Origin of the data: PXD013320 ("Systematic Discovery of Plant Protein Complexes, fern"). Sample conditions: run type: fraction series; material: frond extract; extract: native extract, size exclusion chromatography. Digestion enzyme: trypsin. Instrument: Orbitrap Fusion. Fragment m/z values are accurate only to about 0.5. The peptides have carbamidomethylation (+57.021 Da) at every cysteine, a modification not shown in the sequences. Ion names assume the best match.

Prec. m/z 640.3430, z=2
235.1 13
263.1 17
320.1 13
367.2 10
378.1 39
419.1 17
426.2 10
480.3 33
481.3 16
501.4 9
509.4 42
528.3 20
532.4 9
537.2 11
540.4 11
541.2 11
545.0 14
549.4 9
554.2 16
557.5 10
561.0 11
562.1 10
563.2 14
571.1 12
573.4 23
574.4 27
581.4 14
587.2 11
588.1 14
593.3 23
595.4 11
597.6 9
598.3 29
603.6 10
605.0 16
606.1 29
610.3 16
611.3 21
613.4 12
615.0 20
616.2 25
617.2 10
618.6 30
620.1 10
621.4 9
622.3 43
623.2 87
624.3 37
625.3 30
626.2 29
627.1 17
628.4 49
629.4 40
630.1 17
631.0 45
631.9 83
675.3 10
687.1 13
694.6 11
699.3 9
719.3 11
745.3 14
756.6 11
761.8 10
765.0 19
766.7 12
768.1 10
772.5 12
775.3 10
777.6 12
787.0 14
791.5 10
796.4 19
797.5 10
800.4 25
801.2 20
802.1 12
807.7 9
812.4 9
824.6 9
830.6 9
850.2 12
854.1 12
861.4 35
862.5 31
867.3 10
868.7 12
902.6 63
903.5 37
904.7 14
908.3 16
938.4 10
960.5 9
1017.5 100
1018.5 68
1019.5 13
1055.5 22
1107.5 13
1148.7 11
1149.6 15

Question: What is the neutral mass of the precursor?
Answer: 1278.671 Da; that is (m/z − 1.00728) times 2.

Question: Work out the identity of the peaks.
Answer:
367.2: y3 +YGK
480.3: y4 +L
593.3: y5 +I
902.6: y8 +PVL
1017.5: y9 +D
509.4: y9++
1148.7: y10 +M
263.1: b2 +MM
378.1: b3 +D
800.4: b7
235.1: a2
631.0: p-H2O++
903.5: y8 iso1
1018.5: y9 iso1

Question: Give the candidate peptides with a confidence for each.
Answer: MMDPVLILYGK
Match probability: 99%

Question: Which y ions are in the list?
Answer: y3, y4, y5, y8, y9 and y10.

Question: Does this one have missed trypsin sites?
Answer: Zero.